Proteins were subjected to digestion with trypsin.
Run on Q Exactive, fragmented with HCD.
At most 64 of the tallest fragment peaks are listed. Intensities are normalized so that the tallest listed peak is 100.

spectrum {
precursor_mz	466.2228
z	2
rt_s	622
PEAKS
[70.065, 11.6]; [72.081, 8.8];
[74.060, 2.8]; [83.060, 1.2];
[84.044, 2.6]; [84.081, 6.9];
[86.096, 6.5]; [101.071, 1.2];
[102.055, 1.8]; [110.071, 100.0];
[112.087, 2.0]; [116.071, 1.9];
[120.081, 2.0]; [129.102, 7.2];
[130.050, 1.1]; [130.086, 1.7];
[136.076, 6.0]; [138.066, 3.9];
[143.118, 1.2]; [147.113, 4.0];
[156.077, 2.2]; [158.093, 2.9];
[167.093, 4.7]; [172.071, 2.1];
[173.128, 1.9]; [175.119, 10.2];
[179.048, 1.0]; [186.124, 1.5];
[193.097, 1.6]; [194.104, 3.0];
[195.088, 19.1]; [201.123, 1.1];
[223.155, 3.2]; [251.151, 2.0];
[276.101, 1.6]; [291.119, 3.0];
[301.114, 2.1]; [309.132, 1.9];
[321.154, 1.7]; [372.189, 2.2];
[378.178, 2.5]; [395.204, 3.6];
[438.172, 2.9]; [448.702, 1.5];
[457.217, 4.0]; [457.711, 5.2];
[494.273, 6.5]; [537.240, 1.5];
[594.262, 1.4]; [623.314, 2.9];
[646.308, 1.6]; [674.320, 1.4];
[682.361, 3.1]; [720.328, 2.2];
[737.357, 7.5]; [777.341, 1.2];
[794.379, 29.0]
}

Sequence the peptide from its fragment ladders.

Neutral mass 930.431 Da (precursor m/z 466.2228, 2+).

y series, read from the C-terminus, starting from water plus a proton (19.018):
y1 175.119: +156.101 = R
y3 395.204: +220.085 = a gap (could be G + Y, in either order)
y4 494.273: +99.069 = V
y5 623.314: +129.041 = E
y6 737.357: +114.043 = N
y7 794.379: +57.022 = G
Spacing between the final y ion and MH+: 137.06 = H

Starting from a proton (1.007), the b series reads from the N-terminus:
b2 195.088: +194.081 = a gap (could be G + H, in either order)
b3 309.132: +114.044 = N
b4 438.172: +129.040 = E
b5 537.240: +99.068 = V
b6 594.262: +57.022 = G
What is left from the last b ion to MH+ less water: 319.17 = a gap (could be R + Y, in either order)

Joining the ladders at b 594.262 and y 175.119: 163.06 = Y

Matched peptide: HGNEVGYR. Calculated mass: 930.431 Da.

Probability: 0.99
Fragment assignments:
72.081 → V immonium
84.044 → E-H2O immonium
102.055 → E immonium
110.071 → H immonium
112.087 → R-NH3 immonium
136.076 → Y immonium
158.093 → y1-NH3
167.093 → a2
172.071 → internal GN
175.119 → y1
195.088 → b2
291.119 → b3-H2O
301.114 → internal GNE
309.132 → b3
321.154 → y2-NH3
378.178 → y3-NH3
395.204 → y3
438.172 → b4
457.217 → precursor-H2O 2+
457.711 → precursor-NH3 2+
494.273 → y4
537.240 → b5
594.262 → b6
623.314 → y5
720.328 → y6-NH3
737.357 → y6
794.379 → y7